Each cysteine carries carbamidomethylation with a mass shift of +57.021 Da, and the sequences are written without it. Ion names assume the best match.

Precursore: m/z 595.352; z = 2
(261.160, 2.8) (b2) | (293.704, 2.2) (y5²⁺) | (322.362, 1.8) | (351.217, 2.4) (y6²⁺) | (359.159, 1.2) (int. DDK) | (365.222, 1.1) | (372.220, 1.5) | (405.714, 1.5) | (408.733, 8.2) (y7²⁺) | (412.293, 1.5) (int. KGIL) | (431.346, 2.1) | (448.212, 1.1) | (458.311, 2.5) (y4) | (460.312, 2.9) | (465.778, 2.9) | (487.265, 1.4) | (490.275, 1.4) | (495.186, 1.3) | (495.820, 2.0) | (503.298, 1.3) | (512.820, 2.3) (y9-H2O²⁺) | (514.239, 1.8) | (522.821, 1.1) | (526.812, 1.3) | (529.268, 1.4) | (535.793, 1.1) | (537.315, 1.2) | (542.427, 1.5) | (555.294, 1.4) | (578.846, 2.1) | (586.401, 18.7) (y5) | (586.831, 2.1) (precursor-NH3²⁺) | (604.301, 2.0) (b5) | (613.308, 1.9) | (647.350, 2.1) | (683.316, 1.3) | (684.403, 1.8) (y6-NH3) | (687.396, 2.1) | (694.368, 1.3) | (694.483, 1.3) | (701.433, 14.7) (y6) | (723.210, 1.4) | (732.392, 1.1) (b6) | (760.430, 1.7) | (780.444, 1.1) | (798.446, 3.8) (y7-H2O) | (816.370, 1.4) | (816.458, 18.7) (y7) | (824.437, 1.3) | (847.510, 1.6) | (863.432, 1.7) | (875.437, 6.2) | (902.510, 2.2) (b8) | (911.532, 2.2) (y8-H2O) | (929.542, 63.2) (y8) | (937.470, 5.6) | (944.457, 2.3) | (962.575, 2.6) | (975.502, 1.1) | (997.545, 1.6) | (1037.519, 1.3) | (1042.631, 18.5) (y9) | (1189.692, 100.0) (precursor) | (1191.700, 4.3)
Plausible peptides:
#1 FIIDDKGILR 99%
PTMs: none
Formula: C55H92N14O15
Calculated monoisotopic mass: 1188.6867 Da
Share of listed intensity explained: 77%
Bond coverage: 7 of 9
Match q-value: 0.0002
Specificity: one end was not made by the enzyme
Order not shown by the fragments: G7-I8, L9-R10

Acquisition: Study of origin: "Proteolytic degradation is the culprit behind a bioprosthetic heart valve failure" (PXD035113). In terms of species, the sample is from Homo sapiens. Proteolytic enzyme: trypsin. MS used: maXis.